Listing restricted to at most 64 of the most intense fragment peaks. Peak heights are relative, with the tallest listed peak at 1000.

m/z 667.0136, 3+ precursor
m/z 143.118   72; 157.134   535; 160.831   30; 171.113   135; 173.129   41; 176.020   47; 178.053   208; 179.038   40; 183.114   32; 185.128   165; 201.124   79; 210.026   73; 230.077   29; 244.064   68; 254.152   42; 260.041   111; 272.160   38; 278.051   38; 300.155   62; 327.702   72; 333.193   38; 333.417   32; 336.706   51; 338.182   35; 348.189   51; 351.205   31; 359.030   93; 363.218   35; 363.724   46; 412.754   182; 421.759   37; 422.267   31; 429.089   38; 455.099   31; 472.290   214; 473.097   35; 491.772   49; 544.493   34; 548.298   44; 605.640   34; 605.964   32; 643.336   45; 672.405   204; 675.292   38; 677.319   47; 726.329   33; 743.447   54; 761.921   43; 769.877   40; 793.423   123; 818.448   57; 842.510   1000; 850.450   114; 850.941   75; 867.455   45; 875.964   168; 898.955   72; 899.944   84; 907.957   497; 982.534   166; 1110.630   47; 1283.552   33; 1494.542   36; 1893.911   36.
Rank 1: ALDNSQM[Oxidation]IKPSLHSLSNK
Certainty: fairly confident, 90%
Chemical formula: C84H143N25O29S | Error: -0.7 ppm | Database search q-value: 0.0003 | From protein: RNA polymerase-associated protein RTF1 (RTF1, P53064) | Position in protein: 344-361 | Stretches of unproven order: S5-I8, P10-H13, S16-K18
Assigned peaks: y3 = 348.189 | y5 = 548.298 | y9 = 982.534 | y9(2+) = 491.772 | y10 = 1110.630 | y14(2+) = 793.423 | y15(2+) = 850.450 | y16(2+) = 907.957 | y16(3+) = 605.640 | y17(3+) = 643.336 | b2 = 185.128 | b3 = 300.155 | b14(2+) = 769.877 | y15-CH4SO(2+) = 818.448 | y16-CH4SO(2+) = 875.964 | y16-H2O(2+) = 898.955 | a2 = 157.134 | a3 = 272.160 | SLH internal = 338.182

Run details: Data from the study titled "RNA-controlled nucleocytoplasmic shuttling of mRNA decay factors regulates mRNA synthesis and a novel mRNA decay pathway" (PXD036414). Taxonomy: Saccharomyces cerevisiae. FLAG-tagged Xrn1 interactome affinity purified from yeast, separated by SDS-PAGE, in-gel trypsin digestion, LC-MS/MS on Q Exactive. Conditions of this sample: treatment: anti-FLAG pull-down (bait Xrn1-FLAG); extract: SDS-PAGE in-gel tryptic digest. The proteins underwent trypsin digestion. Instrument used: Q Exactive. Fragmentation used: HCD.